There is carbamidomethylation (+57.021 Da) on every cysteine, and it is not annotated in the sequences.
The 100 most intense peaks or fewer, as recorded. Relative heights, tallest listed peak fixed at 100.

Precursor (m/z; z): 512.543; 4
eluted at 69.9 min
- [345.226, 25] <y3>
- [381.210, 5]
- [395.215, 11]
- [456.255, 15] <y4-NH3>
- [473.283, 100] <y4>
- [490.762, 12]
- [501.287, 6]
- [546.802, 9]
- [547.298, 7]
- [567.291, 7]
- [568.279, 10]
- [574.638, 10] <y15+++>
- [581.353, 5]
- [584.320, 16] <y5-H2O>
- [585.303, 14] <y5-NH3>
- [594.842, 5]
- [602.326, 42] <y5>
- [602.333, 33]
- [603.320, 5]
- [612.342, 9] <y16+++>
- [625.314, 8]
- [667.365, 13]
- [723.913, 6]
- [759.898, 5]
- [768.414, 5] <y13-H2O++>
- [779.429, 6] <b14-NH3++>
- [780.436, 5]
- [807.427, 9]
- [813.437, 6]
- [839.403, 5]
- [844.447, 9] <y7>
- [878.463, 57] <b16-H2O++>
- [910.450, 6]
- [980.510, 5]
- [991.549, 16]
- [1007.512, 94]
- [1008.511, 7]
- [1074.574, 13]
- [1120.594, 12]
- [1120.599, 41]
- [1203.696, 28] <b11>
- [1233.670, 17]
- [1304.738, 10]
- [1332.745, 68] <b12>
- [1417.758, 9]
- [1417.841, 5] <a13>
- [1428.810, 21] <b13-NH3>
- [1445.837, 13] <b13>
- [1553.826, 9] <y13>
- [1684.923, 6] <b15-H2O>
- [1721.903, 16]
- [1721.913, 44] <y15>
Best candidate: VLLPAHRPTFAELEQAVR (90%)
Elemental formula: C93H151N27O25; Monoisotopic mass: 2046.1374 Da

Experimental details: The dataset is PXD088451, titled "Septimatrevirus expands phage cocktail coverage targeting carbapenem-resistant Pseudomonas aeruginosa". Digestion of the proteins employed trypsin. Data acquired on timsTOF HT.